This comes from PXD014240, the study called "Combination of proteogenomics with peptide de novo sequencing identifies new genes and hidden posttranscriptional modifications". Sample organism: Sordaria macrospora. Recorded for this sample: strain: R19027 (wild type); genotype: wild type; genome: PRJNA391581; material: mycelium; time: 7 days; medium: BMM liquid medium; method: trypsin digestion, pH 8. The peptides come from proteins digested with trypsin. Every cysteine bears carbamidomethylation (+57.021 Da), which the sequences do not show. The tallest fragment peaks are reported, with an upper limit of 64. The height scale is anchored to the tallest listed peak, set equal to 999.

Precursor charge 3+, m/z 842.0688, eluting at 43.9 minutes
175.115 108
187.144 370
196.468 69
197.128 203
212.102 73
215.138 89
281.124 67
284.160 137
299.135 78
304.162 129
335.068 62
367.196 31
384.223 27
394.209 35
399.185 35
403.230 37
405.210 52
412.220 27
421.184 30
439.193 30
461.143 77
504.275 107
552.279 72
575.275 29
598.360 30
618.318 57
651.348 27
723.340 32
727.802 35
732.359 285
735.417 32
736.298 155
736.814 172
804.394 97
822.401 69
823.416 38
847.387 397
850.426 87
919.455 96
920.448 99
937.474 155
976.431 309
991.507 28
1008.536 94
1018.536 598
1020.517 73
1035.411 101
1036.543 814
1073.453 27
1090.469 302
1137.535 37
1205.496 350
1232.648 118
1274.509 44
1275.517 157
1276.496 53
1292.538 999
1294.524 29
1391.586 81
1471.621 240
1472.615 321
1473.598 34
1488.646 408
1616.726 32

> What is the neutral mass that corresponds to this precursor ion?
That works out to 2523.185 Da: (m/z − 1.00728) × 3.

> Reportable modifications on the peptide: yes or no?
The answer is yes: deamidation on N14.

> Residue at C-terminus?
That is arginine (R).

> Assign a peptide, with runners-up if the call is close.
TIGNLVHDSVPVSN(deam)NEDNNTVER
Confidence: strong, 95%
Other candidates: -

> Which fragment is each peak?
y_11 = 1292.54 | b_10 = 1036.54 | b_10-18 = 1018.54 | y_13 = 1488.65 | y_7 = 847.39 | a_2 = 187.14 | y_10 = 1205.50 | y_13-17 iso1 = 1472.62 | y_8 = 976.43 | y_9 = 1090.47 | y_6 = 732.36 | y_13-17 = 1471.62 | b_2-18 = 197.13 | y_11-17 = 1275.52 | b_9 = 937.47 | int. SVP = 284.16 | y_2 = 304.16 | b_12 = 1232.65 | y_4 = 504.28 | b_9-17 = 920.45 | b_9-18 = 919.46 | b_2 = 215.14 | b_8 = 850.43 | y_12 = 1391.59 | y_5 = 618.32 | y_11-18 = 1274.51 | y_3 = 403.23 | int. DSVP = 399.19 | b_7 = 735.42 | int. VHDS = 439.19 | b_6 = 598.36 | b_13-18^2+ = 651.35 | y_9-17 = 1073.45 | int. GNLV = 384.22

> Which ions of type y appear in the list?
y2, y3, y4, y5, y6, y7, y8, y9, y10, y11, y12 and y13.

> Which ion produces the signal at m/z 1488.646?
Identity of m/z 1488.646: y_13 - the last 13 residues (PVSNNEDNNTVER), charge 1+.

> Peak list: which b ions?
b2, b6, b7, b8, b9, b10 and b12.

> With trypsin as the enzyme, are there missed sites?
None present.